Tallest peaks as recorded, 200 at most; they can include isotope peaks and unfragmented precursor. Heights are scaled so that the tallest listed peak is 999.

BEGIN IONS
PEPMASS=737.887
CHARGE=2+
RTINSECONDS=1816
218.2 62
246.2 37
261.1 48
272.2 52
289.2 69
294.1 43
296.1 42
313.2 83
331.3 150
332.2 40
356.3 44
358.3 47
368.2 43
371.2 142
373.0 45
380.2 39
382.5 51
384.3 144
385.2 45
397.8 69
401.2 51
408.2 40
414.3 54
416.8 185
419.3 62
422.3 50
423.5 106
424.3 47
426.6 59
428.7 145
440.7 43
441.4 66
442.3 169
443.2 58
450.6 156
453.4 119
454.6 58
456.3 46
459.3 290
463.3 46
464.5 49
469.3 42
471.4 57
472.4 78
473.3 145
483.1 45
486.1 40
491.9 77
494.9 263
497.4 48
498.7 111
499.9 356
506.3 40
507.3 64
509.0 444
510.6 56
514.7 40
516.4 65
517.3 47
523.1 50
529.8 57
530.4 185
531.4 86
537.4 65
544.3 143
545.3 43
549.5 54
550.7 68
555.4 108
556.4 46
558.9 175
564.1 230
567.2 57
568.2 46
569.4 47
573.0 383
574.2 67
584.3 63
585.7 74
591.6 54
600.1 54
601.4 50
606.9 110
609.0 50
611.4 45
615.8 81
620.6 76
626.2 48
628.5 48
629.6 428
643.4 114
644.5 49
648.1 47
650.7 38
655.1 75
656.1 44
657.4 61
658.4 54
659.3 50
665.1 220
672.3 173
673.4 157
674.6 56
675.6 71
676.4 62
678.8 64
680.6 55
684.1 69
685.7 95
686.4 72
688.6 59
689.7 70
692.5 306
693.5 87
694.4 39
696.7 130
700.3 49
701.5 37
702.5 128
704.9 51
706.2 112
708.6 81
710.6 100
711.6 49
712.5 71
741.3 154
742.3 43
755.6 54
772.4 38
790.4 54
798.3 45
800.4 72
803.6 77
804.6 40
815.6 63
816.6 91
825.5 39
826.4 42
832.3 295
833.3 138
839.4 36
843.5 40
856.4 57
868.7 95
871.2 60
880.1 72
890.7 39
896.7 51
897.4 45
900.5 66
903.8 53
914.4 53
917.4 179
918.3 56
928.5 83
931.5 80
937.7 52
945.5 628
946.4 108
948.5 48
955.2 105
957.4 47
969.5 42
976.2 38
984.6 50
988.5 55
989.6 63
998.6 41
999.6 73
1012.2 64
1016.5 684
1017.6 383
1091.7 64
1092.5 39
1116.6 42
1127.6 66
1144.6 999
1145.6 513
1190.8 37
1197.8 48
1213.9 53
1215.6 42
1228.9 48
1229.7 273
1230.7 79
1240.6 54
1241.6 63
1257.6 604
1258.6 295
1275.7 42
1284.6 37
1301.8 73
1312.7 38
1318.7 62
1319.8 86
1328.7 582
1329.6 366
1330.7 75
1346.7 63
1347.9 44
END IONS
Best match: RQVC(+57.02)QC(+57.02)LAQIAK (confidence 0.99)
PTMs: carbamidomethylation on C4 and carbamidomethylation on C6
Elemental formula: C60H107N21O18S2
Theoretical neutral mass: 1473.7544 Da
Share of listed intensity explained: 47%
Backbone bonds with an ion: 10 of 11
Protein: Hypothetical central apparatus protein (E9NSF2)
Precursor neutral mass: 1473.759 Da
Order taken from the database: Q2-V3
Explained peaks:
y2	218.2
y3-H2O	313.2
y3	331.3
a3	356.3
b3	384.3
b3 isotope	385.2
b6++	416.8
y4-NH3	442.3
y4-NH3 isotope	443.2
y4	459.3
b7++	473.3
b8++	509.0
y5	530.4
y5 isotope	531.4
b4	544.3
b4 isotope	545.3
b9++	573.0
b10++	629.6
y6	643.4
y6 isotope	644.5
b11++	665.1
b5	672.3
y7	803.6
y7 isotope	804.6
b6	832.3
b6 isotope	833.3
a7	917.4
b7-NH3	928.5
b7	945.5
b7 isotope	946.4
b8	1016.5
b8 isotope	1017.6
b9-NH3	1127.6
b9	1144.6
b9 isotope	1145.6
b10-NH3	1240.6
b10	1257.6
b10 isotope	1258.6
y11	1318.7
b11	1328.7
b11 isotope	1329.6

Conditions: The biological material was derived from Euglena gracilis. Sample conditions: strain: Z1; medium: Hutner's medium; material: flagellar fraction. For digestion, trypsin was used. Run on LTQ Orbitrap Velos, fragmented with CID. Fragment tolerance: 0.5 m/z.